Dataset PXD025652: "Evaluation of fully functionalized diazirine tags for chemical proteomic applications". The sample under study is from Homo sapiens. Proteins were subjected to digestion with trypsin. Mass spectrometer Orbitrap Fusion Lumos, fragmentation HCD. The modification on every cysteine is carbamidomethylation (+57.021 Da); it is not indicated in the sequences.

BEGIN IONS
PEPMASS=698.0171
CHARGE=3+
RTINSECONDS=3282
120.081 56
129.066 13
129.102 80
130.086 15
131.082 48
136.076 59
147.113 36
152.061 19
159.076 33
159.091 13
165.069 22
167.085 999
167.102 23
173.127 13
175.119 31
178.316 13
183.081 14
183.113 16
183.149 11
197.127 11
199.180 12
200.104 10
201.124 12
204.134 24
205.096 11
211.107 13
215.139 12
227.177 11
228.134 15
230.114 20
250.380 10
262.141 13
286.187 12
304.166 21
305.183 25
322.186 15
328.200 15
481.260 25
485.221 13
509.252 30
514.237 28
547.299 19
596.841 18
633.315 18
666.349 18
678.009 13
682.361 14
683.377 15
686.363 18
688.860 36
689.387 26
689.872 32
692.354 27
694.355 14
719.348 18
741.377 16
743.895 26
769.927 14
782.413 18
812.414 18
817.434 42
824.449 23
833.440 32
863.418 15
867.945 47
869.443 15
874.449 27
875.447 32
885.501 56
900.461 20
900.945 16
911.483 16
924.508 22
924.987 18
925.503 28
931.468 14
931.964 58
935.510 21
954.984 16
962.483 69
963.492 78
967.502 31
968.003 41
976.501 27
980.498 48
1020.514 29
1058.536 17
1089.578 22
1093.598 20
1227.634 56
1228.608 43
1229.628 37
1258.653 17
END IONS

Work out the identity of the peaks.
175.119 -> y1 +R, 485.221 -> y3 +M[Oxidation]Y, 741.377 -> y5 +QK, 812.414 -> y6 +A, 911.483 -> y7 +V, 1058.536 -> y8 +F, 1258.653 -> y10 +SL, 686.363 -> y11²⁺ +L, 743.895 -> y12²⁺ +D, 817.434 -> y13²⁺ +F, 867.945 -> y14²⁺ +T, 931.964 -> y16²⁺ +GA, 967.502 -> y17²⁺ +A, 159.076 -> b2 +SA, 230.114 -> b3 +A, 869.443 -> b17-NH3²⁺, 131.082 -> a2, 692.354 -> precursor-NH3³⁺, 120.081 -> immonium F, 136.076 -> immonium Y, 968.003 -> y17²⁺ 13C

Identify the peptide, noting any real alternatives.
SAAGATFDLSLFVAQKM[Oxidation]YR (90%)

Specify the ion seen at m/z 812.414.
m/z 812.414, ion y6, the last 6 residues (AQKMYR), charge 1+.

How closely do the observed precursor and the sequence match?
-7.9 ppm, based on a calculated m/z of 698.0226.

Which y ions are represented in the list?
y1, y3, y5, y6, y7, y8, y10, y11, y12, y13, y14, y16 and y17.

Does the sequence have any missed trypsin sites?
1 skipped, after K16.